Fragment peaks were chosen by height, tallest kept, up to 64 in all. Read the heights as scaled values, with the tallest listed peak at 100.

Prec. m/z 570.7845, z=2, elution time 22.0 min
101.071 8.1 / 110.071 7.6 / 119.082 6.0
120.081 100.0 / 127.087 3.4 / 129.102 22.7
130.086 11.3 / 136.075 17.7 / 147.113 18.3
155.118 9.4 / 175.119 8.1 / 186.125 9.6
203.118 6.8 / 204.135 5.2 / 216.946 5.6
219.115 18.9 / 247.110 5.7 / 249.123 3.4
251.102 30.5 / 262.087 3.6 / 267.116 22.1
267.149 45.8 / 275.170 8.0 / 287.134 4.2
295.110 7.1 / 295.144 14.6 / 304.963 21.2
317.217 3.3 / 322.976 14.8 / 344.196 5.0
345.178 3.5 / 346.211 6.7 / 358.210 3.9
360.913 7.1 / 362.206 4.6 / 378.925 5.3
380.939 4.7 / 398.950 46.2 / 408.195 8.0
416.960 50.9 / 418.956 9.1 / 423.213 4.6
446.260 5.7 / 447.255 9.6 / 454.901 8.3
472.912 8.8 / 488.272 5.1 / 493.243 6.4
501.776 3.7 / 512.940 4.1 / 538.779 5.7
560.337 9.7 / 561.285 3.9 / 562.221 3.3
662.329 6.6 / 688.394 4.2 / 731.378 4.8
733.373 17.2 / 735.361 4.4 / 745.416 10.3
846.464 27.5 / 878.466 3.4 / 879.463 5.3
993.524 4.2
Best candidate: M[Oxidation]FLATDEGIK
P(correct): 0.99
Lower-ranked matches: n/a
Molecular formula: C50H81N11O17S
Precursor mass error: +1.0 ppm
Bonds covered: 8 of 9
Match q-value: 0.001
Protein's organism: Anncaliia algerae
Stretches of unproven order: G8-I9
Identified fragments: 120.081 [imm F], 129.102 [y1-H2O], 130.086 [y1-NH3], 147.113 [y1], 267.116 [a2], 295.110 [b2], 317.217 [y3], 344.196 [b3-CH4SO], 408.195 [b3], 446.260 [y4], 561.285 [y5], 662.329 [y6], 733.373 [y7], 993.524 [y9]

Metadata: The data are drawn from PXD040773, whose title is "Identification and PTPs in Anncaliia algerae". Biological source: Anncaliia algerae. Sample details: material: purified polar tubes from germinated spores; extract: 2.5% SDS extract. Proteins were proteolysed with trypsin. These are HCD spectra acquired on Q Exactive HF.